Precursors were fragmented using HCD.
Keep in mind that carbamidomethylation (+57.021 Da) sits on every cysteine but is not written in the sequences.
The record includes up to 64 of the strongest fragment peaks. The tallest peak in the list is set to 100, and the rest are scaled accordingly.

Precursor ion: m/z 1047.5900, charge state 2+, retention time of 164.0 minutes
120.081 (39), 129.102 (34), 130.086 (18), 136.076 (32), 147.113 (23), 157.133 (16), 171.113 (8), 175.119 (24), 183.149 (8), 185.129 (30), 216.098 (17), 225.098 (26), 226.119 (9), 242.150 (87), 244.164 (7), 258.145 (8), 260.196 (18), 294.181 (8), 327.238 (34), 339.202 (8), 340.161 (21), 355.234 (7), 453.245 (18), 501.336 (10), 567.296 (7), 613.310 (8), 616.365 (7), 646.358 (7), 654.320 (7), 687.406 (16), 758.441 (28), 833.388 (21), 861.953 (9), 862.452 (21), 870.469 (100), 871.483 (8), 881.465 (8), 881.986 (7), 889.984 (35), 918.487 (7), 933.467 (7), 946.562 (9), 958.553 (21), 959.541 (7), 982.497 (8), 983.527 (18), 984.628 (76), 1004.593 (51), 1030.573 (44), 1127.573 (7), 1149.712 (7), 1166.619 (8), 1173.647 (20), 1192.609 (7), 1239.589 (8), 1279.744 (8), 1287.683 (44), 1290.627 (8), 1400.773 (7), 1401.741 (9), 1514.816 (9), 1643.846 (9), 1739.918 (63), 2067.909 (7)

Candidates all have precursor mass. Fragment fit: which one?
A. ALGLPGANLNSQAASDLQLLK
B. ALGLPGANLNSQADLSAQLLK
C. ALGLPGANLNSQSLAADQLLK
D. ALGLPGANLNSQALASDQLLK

C, sequence ALGLPGANLNSQSLAADQLLK.

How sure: 90%
Explained peaks:
| m/z | ion |
|---|---|
| 870.469 | y17^2 |
| 242.150 | b3 |
| 1739.918 | y17 |
| 1287.683 | y12 |
| 129.102 | y1-H2O |
| 327.238 | a4 |
| 185.129 | b2 |
| 758.441 | y7 |
| 147.113 | y1 |
| 958.553 | y9 |
| 340.161 | int PGAN |
| 1173.647 | y11 |
| 130.086 | y1-NH3 |
| 260.196 | y2 |
| 453.245 | int PGANL |
| 216.098 | int SQ |
| 157.133 | a2 |
| 687.406 | y6 |
| 501.336 | y4 |
| 861.953 | y17-NH3^2 |
| 226.119 | int PGA |
| 1514.816 | y14 |
| 339.202 | int LPGA |
| 171.113 | int LG |
| 616.365 | y5 |
| 918.487 | y18-NH3^2 |
| 355.234 | b4 |
| 1400.773 | y13 |